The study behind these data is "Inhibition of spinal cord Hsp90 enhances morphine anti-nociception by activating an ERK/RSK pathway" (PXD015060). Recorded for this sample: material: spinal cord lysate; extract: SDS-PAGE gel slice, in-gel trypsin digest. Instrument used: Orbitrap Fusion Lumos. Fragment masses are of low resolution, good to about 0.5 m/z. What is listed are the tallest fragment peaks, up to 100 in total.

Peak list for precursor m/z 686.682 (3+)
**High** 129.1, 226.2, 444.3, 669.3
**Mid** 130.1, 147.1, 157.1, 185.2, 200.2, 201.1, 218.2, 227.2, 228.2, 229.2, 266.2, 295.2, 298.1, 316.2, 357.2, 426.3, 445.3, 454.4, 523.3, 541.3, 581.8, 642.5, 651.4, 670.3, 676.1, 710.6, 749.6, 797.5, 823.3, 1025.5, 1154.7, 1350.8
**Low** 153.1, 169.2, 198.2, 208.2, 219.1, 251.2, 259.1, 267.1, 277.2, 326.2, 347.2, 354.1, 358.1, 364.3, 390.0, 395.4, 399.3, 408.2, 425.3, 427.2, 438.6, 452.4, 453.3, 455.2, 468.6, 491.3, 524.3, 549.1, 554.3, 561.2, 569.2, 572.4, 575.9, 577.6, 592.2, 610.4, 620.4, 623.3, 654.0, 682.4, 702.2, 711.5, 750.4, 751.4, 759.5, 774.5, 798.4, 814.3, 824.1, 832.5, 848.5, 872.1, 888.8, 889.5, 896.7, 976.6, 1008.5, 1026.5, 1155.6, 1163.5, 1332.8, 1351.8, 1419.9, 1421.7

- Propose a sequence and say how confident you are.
  - SPMPKS[Phospho]PVEEVKPKPEAK | good, 90%

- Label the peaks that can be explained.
  129.1 is y1-H2O, 444.3 is y4, 669.3 is y6, 185.2 is b2, 157.1 is a2, 218.2 is y2, 298.1 is b3-H2O, 670.3 is y6 13C, 710.6 is y13-H3PO4²⁺, 426.3 is y4-H2O, 201.1 is y2-NH3, 823.3 is y14²⁺ or y15-H3PO4²⁺, 797.5 is y7, 445.3 is y4 13C, 147.1 is y1, 316.2 is b3, 651.4 is y6-H2O, 676.1 is y12²⁺, 1154.7 is y10, 1350.8 is y12, 541.3 is b5, 523.3 is b5-H2O, 1025.5 is y9, 200.2 is y2-H2O, 581.8 is b10²⁺ or y15³⁺, 572.4 is y5, 1351.8 is y12 13C, 798.4 is y7 13C, 554.3 is y5-H2O, 399.3 is y7²⁺, 896.7 is y8, 1163.5 is b11-H3PO4, 1419.9 is y13-H3PO4, 347.2 is y3, 1155.6 is y10 13C, 774.5 is y14-H3PO4²⁺, 354.1 is b7-H3PO4²⁺, 610.4 is b6-H3PO4, 1026.5 is y9 13C

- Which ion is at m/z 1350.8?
  Ion y12 is the peak at m/z 1350.8: the last 12 residues (PVEEVKPKPEAK), charge 1+.